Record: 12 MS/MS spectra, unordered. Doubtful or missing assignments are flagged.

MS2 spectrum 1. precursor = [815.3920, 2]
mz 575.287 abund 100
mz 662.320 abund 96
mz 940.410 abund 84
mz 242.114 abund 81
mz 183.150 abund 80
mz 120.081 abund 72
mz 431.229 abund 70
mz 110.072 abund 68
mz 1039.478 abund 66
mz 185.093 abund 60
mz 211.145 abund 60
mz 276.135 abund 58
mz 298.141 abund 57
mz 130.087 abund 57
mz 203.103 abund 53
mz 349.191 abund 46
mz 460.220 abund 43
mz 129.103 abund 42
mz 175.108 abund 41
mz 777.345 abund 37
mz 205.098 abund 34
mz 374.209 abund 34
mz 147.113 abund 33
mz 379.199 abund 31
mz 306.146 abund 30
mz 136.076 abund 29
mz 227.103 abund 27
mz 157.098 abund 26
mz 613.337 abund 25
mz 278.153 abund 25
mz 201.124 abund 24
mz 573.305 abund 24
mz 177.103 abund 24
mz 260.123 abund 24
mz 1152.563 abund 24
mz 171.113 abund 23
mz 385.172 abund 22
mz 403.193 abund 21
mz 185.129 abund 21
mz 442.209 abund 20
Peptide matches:
1. TTGFALVYDSPEAMK (0.99)
Monoisotopic mass: 1628.7756 Da
Precursor error: -3.8 ppm
Backbone bonds with an ion: 11 of 14
Taxon: Neurospora crassa
Order not fixed by the main ion series: F4-L6
Annotation: {"Imm-F": 120.081, "y(1)-H2O": 129.103, "y(1)-NH3": 130.087, "Imm-Y": 136.076, "y(1)": 147.113, "a(2)": 175.108, "GF-CO internal": 177.103, "b(2)-H2O": 185.093, "AL internal": 185.129, "b(2)": 203.103, "GF internal": 205.098, "PE internal": 227.103, "b(3)-H2O": 242.114, "b(3)": 260.123, "GFA internal": 276.135, "y(2)": 278.153, "PEA internal": 298.141, "TGF internal": 306.146, "y(3)": 349.191, "SPEA internal": 385.172, "b(5)-H2O": 460.220, "b(6)-H2O": 573.305, "y(5)": 575.287, "y(6)": 662.320, "y(7)": 777.345, "y(8)": 940.410, "y(9)": 1039.478, "b(11)": 1152.563}

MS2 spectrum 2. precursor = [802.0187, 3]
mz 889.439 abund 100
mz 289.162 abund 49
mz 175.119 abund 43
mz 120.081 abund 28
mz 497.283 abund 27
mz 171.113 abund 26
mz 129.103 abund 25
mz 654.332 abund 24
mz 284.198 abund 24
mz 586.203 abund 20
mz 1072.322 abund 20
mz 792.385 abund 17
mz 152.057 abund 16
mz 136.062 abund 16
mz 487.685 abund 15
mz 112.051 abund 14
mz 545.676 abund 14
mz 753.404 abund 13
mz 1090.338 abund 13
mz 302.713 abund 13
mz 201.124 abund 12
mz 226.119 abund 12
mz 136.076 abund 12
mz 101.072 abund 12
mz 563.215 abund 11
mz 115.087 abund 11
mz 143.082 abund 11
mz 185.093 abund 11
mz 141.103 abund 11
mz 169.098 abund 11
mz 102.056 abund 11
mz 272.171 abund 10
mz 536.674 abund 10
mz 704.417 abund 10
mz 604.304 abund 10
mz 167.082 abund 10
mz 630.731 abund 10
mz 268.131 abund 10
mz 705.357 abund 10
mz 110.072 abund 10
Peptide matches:
1. [-17.0265]-QHQDAS[+79.9663]GSDTVAAALPSTLSDNR (0.40)
2. [-17.0265]-QHQDASGS[+79.9663]DTVAAALPSTLSDNR (0.40)
3. [-17.0265]-QHQDASGSDT[+79.9663]VAAALPSTLSDNR (0.05)
These differ only in where the modification sits.
Taxon: Neurospora crassa
Annotation, assuming the first: {"Imm-Q": 101.072, "Imm-H": 110.072, "AA-CO internal": 115.087, "AA internal": 143.082, "PS-H2O internal": 167.082, "VA internal": 171.113, "y(1)": 175.119, "PS internal": 185.093, "TV internal": 201.124, "y(2)": 289.162, "b(10)-H2O++": 536.674, "b(10)++": 545.676, "b(5)": 563.215, "b(11)-H2O++": 586.203, "y(5)": 604.304, "b(12)++": 630.731, "y(6)": 705.357, "y(7)": 792.385, "y(8)": 889.439, "b(10)": 1090.338}

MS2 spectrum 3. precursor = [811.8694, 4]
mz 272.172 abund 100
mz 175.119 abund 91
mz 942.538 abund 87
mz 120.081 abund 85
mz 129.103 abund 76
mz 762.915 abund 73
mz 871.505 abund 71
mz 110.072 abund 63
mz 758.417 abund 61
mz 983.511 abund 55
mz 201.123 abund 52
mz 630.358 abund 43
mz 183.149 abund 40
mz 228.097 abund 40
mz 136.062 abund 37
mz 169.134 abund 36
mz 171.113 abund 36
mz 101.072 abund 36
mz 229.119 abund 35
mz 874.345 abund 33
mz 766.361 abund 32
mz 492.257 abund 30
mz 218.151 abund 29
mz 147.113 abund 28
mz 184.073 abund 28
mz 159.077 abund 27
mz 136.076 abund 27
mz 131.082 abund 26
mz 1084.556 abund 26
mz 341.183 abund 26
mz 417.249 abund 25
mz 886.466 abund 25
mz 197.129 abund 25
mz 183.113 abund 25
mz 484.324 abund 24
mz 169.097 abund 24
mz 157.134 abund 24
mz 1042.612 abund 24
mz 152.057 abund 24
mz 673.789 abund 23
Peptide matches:
1. HT[+79.9663]GAKPVDGDDSSDIGDVAGSVTPPEDVLDAK (0.35)
2. HTGAKPVDGDDS[+79.9663]SDIGDVAGSVTPPEDVLDAK (0.10)
3. HTGAKPVDGDDSS[+79.9663]DIGDVAGSVTPPEDVLDAK (0.10)
These differ only in where the modification sits.
Annotation, assuming the first: {"Imm-H": 110.072, "y(1)-H2O": 129.103, "y(1)": 147.113, "y(2)-NH3": 201.123, "y(2)": 218.151, "y(9)++": 492.257, "b(17)++": 874.345, "y(8)": 886.466, "y(9)": 983.511, "y(10)": 1084.556}

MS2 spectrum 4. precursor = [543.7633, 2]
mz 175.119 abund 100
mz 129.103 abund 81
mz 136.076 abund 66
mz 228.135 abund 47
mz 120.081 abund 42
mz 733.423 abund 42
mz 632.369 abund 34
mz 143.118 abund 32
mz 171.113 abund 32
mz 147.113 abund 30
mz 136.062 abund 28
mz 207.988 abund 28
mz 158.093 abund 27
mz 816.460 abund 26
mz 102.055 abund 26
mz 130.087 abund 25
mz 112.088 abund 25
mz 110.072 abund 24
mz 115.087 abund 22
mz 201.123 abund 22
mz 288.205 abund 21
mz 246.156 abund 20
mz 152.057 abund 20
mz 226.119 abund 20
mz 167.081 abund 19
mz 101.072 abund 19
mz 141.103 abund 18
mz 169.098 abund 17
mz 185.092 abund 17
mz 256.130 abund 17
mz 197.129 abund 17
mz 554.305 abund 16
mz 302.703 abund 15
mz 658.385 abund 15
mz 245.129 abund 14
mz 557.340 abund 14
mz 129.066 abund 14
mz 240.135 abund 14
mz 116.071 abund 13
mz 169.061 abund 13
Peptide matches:
1. SS[+79.9663]VTGSLSLR (0.45)
2. S[+79.9663]SVTGSLSLR (0.45)
These differ only in where the modification sits.
Taxon: Neurospora crassa
Annotation, assuming the first: {"Imm-R-NH3": 112.088, "y(1)-NH3": 158.093, "y(1)": 175.119, "b(3)-H3PO4": 256.130, "y(2)": 288.205, "y(5)-H2O": 557.340, "y(6)": 632.369, "y(7)": 733.423}

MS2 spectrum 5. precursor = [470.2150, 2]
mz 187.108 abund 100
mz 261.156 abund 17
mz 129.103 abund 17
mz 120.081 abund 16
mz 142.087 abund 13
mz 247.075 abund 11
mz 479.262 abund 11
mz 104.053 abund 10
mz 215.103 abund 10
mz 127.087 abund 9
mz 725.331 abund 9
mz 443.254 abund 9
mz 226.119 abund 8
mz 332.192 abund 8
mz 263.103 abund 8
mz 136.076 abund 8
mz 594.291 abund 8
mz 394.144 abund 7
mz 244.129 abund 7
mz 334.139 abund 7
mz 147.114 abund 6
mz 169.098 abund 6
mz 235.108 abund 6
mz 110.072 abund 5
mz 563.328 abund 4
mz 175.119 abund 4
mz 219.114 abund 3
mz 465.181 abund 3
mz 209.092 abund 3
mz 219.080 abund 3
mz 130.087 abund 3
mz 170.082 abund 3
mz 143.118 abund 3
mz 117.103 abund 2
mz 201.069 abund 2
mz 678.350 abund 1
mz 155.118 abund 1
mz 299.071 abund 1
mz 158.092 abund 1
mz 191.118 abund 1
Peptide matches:
1. DVMDFANK (0.99)
Monoisotopic mass: 938.4168 Da
Precursor error: -1.4 ppm
Backbone bonds with an ion: 6 of 7
Taxon: Neurospora crassa
Order not fixed by the main ion series: D1-V2
Annotation: {"Imm-M": 104.053, "Imm-F": 120.081, "y(1)-H2O": 129.103, "y(1)-NH3": 130.087, "y(1)": 147.114, "a(2)": 187.108, "FA-CO internal": 191.118, "b(2)": 215.103, "MD-CO internal": 219.080, "FA internal": 219.114, "DF-CO internal": 235.108, "y(2)-NH3": 244.129, "MD internal": 247.075, "y(2)": 261.156, "DF internal": 263.103, "y(3)": 332.192, "DFA internal": 334.139, "MDF internal": 394.144, "MDFA internal": 465.181, "y(4)": 479.262, "y(5)": 594.291, "y(6)": 725.331}

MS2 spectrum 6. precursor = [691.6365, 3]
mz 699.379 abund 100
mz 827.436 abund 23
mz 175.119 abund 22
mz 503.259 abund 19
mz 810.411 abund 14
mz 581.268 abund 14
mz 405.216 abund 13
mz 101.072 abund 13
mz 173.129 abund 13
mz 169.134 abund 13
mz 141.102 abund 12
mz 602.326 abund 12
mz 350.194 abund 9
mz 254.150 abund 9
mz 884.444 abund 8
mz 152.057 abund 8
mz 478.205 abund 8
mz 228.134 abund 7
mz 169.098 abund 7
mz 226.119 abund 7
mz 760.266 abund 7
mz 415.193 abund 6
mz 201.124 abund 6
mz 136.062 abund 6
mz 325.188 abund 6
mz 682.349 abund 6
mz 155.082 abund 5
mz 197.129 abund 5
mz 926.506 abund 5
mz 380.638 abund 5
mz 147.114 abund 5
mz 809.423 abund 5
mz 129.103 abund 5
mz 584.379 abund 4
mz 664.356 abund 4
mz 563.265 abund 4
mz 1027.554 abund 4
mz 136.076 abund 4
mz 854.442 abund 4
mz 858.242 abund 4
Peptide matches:
1. TS[+79.9663]AANS[+79.9663]PSVATVQPVAQER (0.40)
2. TSAANS[+79.9663]PS[+79.9663]VATVQPVAQER (0.25)
3. T[+79.9663]SAANS[+79.9663]PSVATVQPVAQER (0.15)
4. TS[+79.9663]AANSPS[+79.9663]VATVQPVAQER (0.05)
These differ only in where the modification sits.
Annotation, assuming the first: {"Imm-Q": 101.072, "PV-CO internal": 169.134, "TV-CO internal": 173.129, "y(1)": 175.119, "PV internal": 197.129, "TV internal": 201.124, "QP internal": 226.119, "VQ internal": 228.134, "VQP internal": 325.188, "y(6)++": 350.194, "y(7)-H2O++": 405.216, "y(3)-NH3": 415.193, "y(4)": 503.259, "y(5)": 602.326, "y(6)-NH3": 682.349, "y(6)": 699.379, "y(7)-H2O": 809.423, "y(7)-NH3": 810.411, "y(7)": 827.436, "b(8)-H2O": 858.242, "y(8)": 926.506, "y(9)": 1027.554}

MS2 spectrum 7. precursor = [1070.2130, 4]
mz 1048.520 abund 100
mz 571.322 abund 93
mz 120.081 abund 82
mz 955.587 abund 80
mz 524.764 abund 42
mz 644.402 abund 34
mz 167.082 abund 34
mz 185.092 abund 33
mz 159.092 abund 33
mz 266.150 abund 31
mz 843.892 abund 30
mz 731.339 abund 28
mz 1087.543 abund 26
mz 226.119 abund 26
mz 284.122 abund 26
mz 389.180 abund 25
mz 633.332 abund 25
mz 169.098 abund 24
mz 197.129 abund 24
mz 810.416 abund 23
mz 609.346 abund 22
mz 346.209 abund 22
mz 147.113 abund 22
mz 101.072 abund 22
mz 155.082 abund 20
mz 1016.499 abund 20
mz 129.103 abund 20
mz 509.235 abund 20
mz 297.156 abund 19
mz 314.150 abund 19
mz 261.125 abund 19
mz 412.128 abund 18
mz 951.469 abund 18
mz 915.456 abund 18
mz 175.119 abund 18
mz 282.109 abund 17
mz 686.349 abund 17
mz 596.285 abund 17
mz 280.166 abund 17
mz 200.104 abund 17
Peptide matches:
1. NLS[+79.9663]ISHDFSSQGMEEPAFDSPSMGWDPSLPGNFSTQAAR (0.20)
2. NLSISHDFSSQGMEEPAFDS[+79.9663]PSMGWDPSLPGNFSTQAAR (0.15)
3. NLSISHDFS[+79.9663]SQGMEEPAFDSPSMGWDPSLPGNFSTQAAR (0.05)
4. NLSIS[+79.9663]HDFSSQGMEEPAFDSPSMGWDPSLPGNFSTQAAR (0.05)
These differ only in where the modification sits.
Annotation, assuming the first: {"Imm-Q": 101.072, "Imm-F": 120.081, "Imm-W": 159.092, "y(1)": 175.119, "b(3)-H3PO4": 297.156, "y(10)++": 524.764, "y(6)": 633.332, "y(16)-NH3++": 843.892, "y(9)": 951.469, "y(10)": 1048.520}

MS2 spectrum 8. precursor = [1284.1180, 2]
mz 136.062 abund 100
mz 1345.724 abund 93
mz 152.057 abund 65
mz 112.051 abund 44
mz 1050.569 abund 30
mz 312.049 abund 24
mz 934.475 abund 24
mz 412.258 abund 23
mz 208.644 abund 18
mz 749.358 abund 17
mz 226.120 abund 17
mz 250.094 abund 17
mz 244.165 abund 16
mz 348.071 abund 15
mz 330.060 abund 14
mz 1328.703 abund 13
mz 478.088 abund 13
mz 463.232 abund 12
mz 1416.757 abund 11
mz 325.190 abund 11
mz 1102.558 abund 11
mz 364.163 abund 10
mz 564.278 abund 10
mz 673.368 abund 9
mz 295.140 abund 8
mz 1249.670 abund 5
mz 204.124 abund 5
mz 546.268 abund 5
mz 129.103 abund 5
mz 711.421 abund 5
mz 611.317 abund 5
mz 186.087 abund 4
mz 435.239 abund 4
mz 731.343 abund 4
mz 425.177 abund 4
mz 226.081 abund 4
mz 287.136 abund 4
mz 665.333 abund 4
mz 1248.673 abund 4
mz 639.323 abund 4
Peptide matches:
1. NATSS[+79.9663]PQVTNAAPPTPNQGNKPAPK (0.45)
2. NATS[+79.9663]SPQVTNAAPPTPNQGNKPAPK (0.30)
3. NATSSPQVT[+79.9663]NAAPPTPNQGNKPAPK (0.10)
4. NAT[+79.9663]SSPQVTNAAPPTPNQGNKPAPK (0.05)
These differ only in where the modification sits.
Taxon: Neurospora crassa
Annotation, assuming the first: {"y(1)-H2O": 129.103, "b(2)": 186.087, "y(2)": 244.165, "b(3)": 287.136, "PQV internal": 325.190, "y(4)": 412.258, "PQVTNA internal": 611.317, "PNQGNK internal": 639.323, "y(13)++": 673.368, "y(7)": 711.421, "y(10)": 1050.569, "y(12)": 1248.673, "y(12) isotope": 1249.670, "y(13)-NH3": 1328.703, "y(13)": 1345.724, "y(14)": 1416.757}

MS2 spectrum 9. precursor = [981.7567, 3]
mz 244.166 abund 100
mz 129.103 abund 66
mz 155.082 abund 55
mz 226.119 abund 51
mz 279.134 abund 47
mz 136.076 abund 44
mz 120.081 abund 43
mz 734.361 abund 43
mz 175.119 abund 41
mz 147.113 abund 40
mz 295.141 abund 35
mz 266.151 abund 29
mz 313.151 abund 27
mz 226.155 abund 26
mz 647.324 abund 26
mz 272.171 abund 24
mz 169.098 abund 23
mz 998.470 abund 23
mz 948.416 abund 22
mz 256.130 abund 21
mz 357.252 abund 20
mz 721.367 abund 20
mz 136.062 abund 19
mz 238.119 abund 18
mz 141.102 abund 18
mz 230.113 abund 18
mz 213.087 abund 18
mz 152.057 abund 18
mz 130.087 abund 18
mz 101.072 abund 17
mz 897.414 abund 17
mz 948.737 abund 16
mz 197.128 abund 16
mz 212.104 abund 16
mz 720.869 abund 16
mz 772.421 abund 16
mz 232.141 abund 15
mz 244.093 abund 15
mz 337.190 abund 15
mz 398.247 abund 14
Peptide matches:
1. FQDNAAGGSPASSVYS[+79.9663]PGTATYSGGGPFGR (0.25)
2. FQDNAAGGS[+79.9663]PASSVYSPGTATYSGGGPFGR (0.10)
3. FQDNAAGGSPASSVYSPGT[+79.9663]ATYSGGGPFGR (0.10)
4. FQDNAAGGSPASSVY[+79.9663]SPGTATYSGGGPFGR (0.10)
These differ only in where the modification sits.
Annotation, assuming the first: {"Imm-Q": 101.072, "Imm-F": 120.081, "Imm-Y": 136.076, "y(1)": 175.119, "GGP internal": 212.104, "GTA internal": 230.113, "y(2)": 232.141, "SPA-H2O internal": 238.119, "SPA internal": 256.130, "GSPA internal": 313.151, "y(7)": 647.324, "y(8)": 734.361, "y(9)": 897.414, "y(10)": 998.470}

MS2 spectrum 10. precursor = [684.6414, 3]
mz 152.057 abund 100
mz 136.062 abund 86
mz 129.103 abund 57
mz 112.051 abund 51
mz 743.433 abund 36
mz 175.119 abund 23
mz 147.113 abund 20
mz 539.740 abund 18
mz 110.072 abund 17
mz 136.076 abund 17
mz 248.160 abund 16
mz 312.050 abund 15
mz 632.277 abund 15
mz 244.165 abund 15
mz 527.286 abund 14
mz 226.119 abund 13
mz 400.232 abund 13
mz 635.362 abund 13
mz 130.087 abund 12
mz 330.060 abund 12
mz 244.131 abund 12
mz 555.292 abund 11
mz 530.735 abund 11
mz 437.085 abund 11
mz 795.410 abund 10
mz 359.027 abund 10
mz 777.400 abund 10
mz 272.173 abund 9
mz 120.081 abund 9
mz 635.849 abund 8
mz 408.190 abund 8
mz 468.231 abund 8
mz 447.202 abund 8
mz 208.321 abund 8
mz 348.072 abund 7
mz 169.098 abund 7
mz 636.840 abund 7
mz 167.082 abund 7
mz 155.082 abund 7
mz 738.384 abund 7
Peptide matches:
1. [-17.0265]-QNSYRPPHDVGPGPS[+79.9663]PQR (0.85)
Monoisotopic mass: 2050.9011 Da
Precursor error: +0.6 ppm
Backbone bonds with an ion: 4 of 17
Taxon: Neurospora crassa
Order not fixed by the main ion series: Q1-R5, P6-D9, V10-S15, P16-Q17
Annotation: {"Imm-H": 110.072, "Imm-Y": 136.076, "y(1)": 175.119, "y(3)": 400.232, "b(9)-H2O++": 530.735, "b(9)++": 539.740, "b(5)": 632.277, "y(8)-H3PO4": 777.400}

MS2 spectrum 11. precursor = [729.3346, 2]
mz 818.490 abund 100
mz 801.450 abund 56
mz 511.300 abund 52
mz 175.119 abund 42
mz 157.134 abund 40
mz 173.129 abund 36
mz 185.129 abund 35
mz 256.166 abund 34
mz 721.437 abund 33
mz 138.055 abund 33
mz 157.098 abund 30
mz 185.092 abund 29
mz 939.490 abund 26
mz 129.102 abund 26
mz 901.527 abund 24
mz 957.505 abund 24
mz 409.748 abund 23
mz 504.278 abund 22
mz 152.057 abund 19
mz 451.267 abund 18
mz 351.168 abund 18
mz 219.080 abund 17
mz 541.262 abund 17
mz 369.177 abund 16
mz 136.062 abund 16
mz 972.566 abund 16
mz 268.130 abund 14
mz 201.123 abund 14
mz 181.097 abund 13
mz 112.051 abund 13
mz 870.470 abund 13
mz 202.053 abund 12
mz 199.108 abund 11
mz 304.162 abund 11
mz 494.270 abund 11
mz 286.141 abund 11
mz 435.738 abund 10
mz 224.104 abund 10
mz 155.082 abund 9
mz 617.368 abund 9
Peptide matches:
1. ALAM[+15.9949]SS[+79.9663]PSLTVER (0.90)
Monoisotopic mass: 1456.6633 Da
Precursor error: -5.9 ppm
Backbone bonds with an ion: 7 of 12
Taxon: Neurospora crassa
Order not fixed by the main ion series: A1-L2, M4-S6, P7-S8, T10-V11
Annotation: {"a(2)": 157.134, "y(1)": 175.119, "b(2)": 185.129, "b(3)": 256.166, "y(2)": 304.162, "y(8)-H3PO4++": 435.738, "y(4)": 504.278, "y(5)": 617.368, "y(7)": 801.450, "y(8)-H3PO4": 870.470, "y(9)-H3PO4": 957.505}

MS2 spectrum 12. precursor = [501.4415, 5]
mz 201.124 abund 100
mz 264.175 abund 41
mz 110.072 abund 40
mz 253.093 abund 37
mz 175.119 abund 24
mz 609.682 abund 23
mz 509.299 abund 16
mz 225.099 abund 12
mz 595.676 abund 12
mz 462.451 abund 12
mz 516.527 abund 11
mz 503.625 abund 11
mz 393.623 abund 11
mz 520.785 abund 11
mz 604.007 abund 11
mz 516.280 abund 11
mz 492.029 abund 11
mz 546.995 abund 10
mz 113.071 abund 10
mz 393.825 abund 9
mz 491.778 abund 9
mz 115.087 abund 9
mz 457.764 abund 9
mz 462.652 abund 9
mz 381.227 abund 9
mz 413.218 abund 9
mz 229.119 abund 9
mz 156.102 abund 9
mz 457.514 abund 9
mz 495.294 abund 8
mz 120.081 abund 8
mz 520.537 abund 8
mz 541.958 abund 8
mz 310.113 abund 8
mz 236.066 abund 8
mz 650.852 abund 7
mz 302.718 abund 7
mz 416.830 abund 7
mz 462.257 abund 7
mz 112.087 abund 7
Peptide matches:
1. DIDHGMIS[+79.9663]VRPPSRPAS[+79.9663]PVRR (0.35)
2. DIDHGMISVRPPS[+79.9663]RPAS[+79.9663]PVRR (0.20)
3. DIDHGMIS[+79.9663]VRPPS[+79.9663]RPASPVRR (0.05)
These differ only in where the modification sits.
Annotation, assuming the first: {"Imm-H": 110.072, "Imm-R-NH3": 112.087, "y(1)": 175.119, "a(2)": 201.124, "b(2)": 229.119, "y(4)++": 264.175, "DHG internal": 310.113}

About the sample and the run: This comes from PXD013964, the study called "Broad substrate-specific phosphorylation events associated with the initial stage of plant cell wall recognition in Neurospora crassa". Sample origin: Neurospora crassa. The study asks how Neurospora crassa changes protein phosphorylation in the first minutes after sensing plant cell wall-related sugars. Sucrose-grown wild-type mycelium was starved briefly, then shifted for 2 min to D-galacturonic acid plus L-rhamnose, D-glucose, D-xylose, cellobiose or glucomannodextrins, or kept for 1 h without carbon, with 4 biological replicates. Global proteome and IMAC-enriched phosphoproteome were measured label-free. The proteins were cleaved with trypsin. Measured on Q Exactive.